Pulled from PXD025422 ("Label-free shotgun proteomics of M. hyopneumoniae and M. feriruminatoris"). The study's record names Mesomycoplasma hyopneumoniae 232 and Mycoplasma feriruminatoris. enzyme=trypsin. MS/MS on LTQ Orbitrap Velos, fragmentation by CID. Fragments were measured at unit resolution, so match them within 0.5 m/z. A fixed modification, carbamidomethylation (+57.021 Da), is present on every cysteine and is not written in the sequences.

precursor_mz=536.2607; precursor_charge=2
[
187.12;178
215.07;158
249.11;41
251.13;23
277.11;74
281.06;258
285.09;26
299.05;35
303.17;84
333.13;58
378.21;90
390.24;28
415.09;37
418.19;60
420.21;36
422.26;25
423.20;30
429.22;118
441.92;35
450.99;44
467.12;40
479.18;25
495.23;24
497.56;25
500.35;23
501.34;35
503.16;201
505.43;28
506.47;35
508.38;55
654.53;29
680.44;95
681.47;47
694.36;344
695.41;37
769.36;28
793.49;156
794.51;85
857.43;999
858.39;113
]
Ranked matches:
1. TLYYLDFH (95%)
Modified residues: none | Elemental formula: C53H70N10O14 | Precursor error: -0.4 ppm | Backbone bonds with an ion: 4 of 7 | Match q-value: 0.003 | Species: Mesomycoplasma hyopneumoniae | Measured neutral mass: 1070.507 Da | Peptide ends: one end was not made by the enzyme
Peak annotations: 187.12 -> a2, 215.07 -> b2, 285.09 -> y2-H2O, 303.17 -> y2, 378.21 -> b3, 418.19 -> y3, 429.22 -> y6++, 694.36 -> y5, 695.41 -> y5 M+1, 769.36 -> b6, 857.43 -> y6, 858.39 -> y6 M+1